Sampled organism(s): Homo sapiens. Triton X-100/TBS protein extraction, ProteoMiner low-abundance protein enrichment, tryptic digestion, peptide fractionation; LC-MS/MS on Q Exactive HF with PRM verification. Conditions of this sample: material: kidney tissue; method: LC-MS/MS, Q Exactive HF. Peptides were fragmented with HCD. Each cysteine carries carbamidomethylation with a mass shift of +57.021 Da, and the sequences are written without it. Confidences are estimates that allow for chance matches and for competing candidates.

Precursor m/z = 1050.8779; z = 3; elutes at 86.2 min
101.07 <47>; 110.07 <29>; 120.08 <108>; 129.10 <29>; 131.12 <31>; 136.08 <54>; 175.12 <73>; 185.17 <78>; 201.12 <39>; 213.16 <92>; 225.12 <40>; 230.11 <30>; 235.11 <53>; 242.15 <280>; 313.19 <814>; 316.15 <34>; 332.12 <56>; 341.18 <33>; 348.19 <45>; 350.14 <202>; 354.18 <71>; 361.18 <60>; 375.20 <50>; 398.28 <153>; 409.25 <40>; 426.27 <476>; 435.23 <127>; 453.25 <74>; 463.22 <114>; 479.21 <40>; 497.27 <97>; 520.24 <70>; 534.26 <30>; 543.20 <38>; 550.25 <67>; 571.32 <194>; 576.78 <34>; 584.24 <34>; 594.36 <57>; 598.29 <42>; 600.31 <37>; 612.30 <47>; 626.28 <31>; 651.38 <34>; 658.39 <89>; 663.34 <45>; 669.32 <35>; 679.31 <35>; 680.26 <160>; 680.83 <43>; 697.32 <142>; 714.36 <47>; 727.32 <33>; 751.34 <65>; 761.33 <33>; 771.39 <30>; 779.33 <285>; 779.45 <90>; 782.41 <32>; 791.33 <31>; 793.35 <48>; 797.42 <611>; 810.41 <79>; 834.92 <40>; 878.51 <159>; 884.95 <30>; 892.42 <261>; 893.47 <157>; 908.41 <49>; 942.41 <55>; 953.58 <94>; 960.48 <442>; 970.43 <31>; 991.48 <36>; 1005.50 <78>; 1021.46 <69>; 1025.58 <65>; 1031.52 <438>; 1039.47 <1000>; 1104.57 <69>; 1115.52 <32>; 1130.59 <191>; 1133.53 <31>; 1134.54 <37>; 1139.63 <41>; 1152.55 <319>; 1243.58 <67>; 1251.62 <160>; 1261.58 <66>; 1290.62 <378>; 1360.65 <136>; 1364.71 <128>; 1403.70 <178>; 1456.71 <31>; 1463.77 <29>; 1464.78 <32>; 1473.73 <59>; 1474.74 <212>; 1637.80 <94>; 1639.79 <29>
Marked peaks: 497.27 is y4, 612.30 is y5, 727.32 is y6, 942.41 is y8, 1039.47 is y9, 520.24 is y9^2+, 1152.55 is y10, 576.78 is y10^2+, 1251.62 is y11, 1364.71 is y12, 1463.77 is y13, 242.15 is b2, 313.19 is b3, 426.27 is b4, 594.36 is b6, 651.38 is b7, 779.45 is b8, 878.51 is b9, 1025.58 is b10, 1139.63 is b11, 1021.46 is y9-H2O, 1134.54 is y10-H2O, 225.12 is b2-NH3, 409.25 is b4-NH3, 398.28 is a4, 354.18 is int. PAGQ, 375.20 is int. QVF, 453.25 is int. PAGQV, 543.20 is int. PSQDD, 600.31 is int. PAGQVF, 680.26 is int. PSQDDH, 101.07 is immonium Q, 110.07 is immonium H, 120.08 is immonium F, 1464.78 is y13 isotope
Possible sequences:
  LQALPAGQVFNSSSGTQVLVIPSQDDHVLE isolated at M+1 (0.90)
Modifications: none
Elemental formula: C138H221N37O47
Intensity explained: 43%
Precursor neutral mass: 3149.612 Da (M+1 peak)
Residues the ladder does not order: L1-Q2, P5-A6, S12-Q17, S23-Q24, H27-E30